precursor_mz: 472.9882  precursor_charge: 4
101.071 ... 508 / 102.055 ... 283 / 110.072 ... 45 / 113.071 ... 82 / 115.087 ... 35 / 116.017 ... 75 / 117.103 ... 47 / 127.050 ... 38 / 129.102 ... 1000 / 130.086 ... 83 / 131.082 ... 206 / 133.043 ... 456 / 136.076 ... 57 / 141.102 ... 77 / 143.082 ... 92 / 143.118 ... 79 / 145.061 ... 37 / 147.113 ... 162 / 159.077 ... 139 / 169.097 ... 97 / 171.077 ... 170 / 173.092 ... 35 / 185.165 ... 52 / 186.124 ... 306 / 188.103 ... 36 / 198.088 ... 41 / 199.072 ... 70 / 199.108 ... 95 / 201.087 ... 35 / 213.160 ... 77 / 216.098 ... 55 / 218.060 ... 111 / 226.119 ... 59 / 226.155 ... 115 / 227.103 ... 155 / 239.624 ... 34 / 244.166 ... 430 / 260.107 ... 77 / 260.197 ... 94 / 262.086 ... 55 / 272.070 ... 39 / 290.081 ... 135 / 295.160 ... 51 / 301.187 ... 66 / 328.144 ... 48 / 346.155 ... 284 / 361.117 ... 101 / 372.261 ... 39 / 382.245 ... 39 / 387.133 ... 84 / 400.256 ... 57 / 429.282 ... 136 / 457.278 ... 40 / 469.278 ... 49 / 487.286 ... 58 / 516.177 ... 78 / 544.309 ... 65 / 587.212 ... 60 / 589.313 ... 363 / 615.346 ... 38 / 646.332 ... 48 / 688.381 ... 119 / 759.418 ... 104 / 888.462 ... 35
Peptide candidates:
1. (+57.02)-ASGTKLPEC(+57.02)EAVC(+57.02)GKPK (very low)
2. ASGTK(+57.02)LPEC(+57.02)EAVC(+57.02)GKPK (very low)
The site of the modification is ambiguous.
Precursor neutral mass: 1887.924 Da
Fragment ions (first sequence):
* 101.07 = a1
* 102.06 = imm(E)
* 129.10 = y1-H2O
* 130.09 = y1-NH3
* 133.04 = imm(C(cam))
* 147.11 = y1
* 188.10 = a2
* 198.09 = b2-H2O
* 216.10 = b2
* 226.16 = y2-H2O
* 244.17 = y2
* 295.16 = y5++
* 346.16 = internal C(+57.02)GK
* 361.12 = internal C(+57.02)EA
* 372.26 = y3
* 387.13 = internal PEC(+57.02)
* 400.26 = internal GTKL
* 429.28 = y4
* 516.18 = internal PEC(+57.02)E
* 587.21 = internal PEC(+57.02)EA
* 589.31 = y5
* 615.35 = b6
* 688.38 = y6
* 759.42 = y7
* 888.46 = y8

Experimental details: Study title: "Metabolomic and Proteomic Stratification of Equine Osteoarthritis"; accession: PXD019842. The material is from Equus caballus. Conditions of this sample: material: synovial fluid; extract: native (no depletion). Digestion protease: trypsin. The data come from Q Exactive.